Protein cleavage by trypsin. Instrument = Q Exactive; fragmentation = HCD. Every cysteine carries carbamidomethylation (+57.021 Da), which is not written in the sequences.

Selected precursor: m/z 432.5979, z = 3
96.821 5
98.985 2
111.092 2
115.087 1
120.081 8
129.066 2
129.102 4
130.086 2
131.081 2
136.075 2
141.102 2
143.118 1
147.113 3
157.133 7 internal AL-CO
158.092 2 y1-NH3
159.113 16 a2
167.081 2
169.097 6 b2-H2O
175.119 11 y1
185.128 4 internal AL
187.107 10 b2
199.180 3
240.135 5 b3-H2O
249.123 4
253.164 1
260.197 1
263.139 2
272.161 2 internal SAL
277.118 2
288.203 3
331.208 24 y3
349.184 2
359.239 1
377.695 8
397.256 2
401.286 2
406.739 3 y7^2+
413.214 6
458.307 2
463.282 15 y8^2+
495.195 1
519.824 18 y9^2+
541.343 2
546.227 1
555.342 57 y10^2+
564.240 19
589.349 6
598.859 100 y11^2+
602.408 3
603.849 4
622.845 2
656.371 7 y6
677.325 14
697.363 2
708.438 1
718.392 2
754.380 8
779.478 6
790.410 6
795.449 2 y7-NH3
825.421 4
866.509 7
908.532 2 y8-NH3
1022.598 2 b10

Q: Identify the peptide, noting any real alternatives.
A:
  VSALLRPLDGVR	very high

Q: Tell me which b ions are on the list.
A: b2 and b10.

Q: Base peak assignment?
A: m/z 598.859: y11^2+, the last 11 residues (SALLRPLDGVR), charge 2+.

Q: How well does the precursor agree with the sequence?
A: The deviation from the calculated m/z of 432.5980 is -0.2 ppm.